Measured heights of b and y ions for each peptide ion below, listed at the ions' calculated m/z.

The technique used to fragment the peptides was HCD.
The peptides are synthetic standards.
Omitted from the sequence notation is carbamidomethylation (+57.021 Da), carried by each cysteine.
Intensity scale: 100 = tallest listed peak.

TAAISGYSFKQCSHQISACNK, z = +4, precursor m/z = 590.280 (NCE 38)
131.0815 : 6 <y2 2+>
147.1128 : 18 <y1>
173.0921 : 100 <b2>
244.1292 : 40 <b3>
261.1557 : 24 <y2>
421.1864 : 22 <y3>
479.2322 : 2 <y8 2+>
492.2235 : 13 <y4>
565.5961 : 3 <y14 3+>
579.2555 : 35 <y5>
666.7928 : 2 <y11 2+>
667.9684 : 6 <y17 3+>
692.3396 : 27 <y6>
730.8403 : 11 <y12 2+>
804.3745 : 12 <y13 2+>
820.3982 : 12 <y7>
847.8905 : 11 <y14 2+>
929.4222 : 2 <y15 2+>
957.4571 : 8 <y8>
957.9329 : 2 <y16 2+>
1001.4489 : 11 <y17 2+>
1044.4891 : 3 <y9>
1204.5198 : 6 <y10>
1332.5784 : 3 <y11>

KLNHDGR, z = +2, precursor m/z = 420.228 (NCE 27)
175.1190 : 15 <y1>
232.1404 : 73 <y2>
242.1863 : 8 <b2>
242.6168 : 5 <y4 2+>
299.6382 : 24 <y5 2+>
347.1674 : 15 <y3>
356.1803 : 23 <y6 2+>
356.2292 : 3 <b3>
484.2263 : 24 <y4>
493.2881 : 5 <b4>
598.2692 : 100 <y5>
608.3151 : 37 <b5>
711.3533 : 72 <y6>

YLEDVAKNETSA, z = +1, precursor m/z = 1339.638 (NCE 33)
277.1547 : 38 <b2>
406.1973 : 21 <b3>
521.2202 : 100 <y5>
521.2242 : 100 <b4>
620.2926 : 53 <b5>
649.3151 : 97 <y6>
691.3297 : 37 <b6>
720.3522 : 74 <y7>
819.4207 : 34 <y8>
819.4247 : 34 <b7>
933.4677 : 57 <b8>
934.4476 : 12 <y9>
1062.5103 : 58 <b9>
1063.4902 : 10 <y10>
1163.5579 : 20 <b10>
1250.5900 : 13 <b11>

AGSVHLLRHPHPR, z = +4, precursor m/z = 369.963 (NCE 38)
129.0659 : 14 <b2>
175.1190 : 49 <y1>
205.1190 : 10 <y3 2+>
216.0979 : 3 <b3>
253.6453 : 22 <y4 2+>
272.1717 : 97 <y2>
322.1748 : 9 <y5 2+>
388.2283 : 36 <y9 3+>
400.2253 : 7 <y6 2+>
409.2306 : 30 <y3>
421.2511 : 1 <y10 3+>
450.2618 : 1 <y11 3+>
452.2252 : 2 <b5>
456.7674 : 50 <y7 2+>
469.2690 : 1 <y12 3+>
506.2834 : 88 <y4>
513.3094 : 100 <y8 2+>
565.3093 : 3 <b6>
581.8389 : 72 <y9 2+>
631.3730 : 8 <y10 2+>
643.3423 : 34 <y5>
674.8891 : 1 <y11 2+>
834.4944 : 1 <b8>

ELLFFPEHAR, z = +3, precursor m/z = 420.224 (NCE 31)
175.1190 : 13 <y1>
192.1111 : 4 <y3 2+>
243.1339 : 8 <b2>
246.1561 : 8 <y2>
256.6324 : 4 <y4 2+>
305.1588 : 81 <y5 2+>
378.6930 : 29 <y6 2+>
383.2150 : 33 <y3>
452.2272 : 4 <y7 2+>
512.2576 : 21 <y4>
609.3104 : 100 <y5>
756.3787 : 19 <y6>
903.4471 : 4 <y7>

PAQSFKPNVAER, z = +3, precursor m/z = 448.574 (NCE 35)
169.0972 : 20 <b2>
175.1190 : 33 <y1>
188.1030 : 1 <y3 2+>
297.1557 : 11 <b3>
304.1616 : 3 <y2>
343.1850 : 8 <y6 2+>
375.1987 : 13 <y3>
384.1878 : 4 <b4>
407.2325 : 9 <y7 2+>
474.2671 : 12 <y4>
480.7667 : 2 <y8 2+>
524.2827 : 13 <y9 2+>
585.3011 : 4 <b11 2+>
588.3100 : 23 <y5>
588.3120 : 23 <y10 2+>
623.8306 : 21 <y11 2+>
659.3511 : 2 <b6>
685.3628 : 100 <y6>
813.4577 : 9 <y7>
960.5261 : 6 <y8>
1047.5582 : 12 <y9>

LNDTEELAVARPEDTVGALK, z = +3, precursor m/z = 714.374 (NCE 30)
147.1128 : 34 <y1>
228.1343 : 65 <b2>
244.1656 : 11 <y5 2+>
260.1969 : 22 <y2>
343.1612 : 29 <b3>
388.2554 : 14 <y4>
444.2089 : 14 <b4>
543.3011 : 6 <y10 2+>
573.2515 : 4 <b5>
578.8196 : 27 <y11 2+>
588.3715 : 13 <y6>
628.3539 : 31 <y12 2+>
663.8724 : 57 <y13 2+>
720.4145 : 53 <y14 2+>
784.9358 : 58 <y15 2+>
849.4570 : 67 <y16 2+>
899.9809 : 58 <y17 2+>
929.4938 : 13 <y9>
957.4944 : 100 <y18 2+>
1014.5158 : 57 <y19 2+>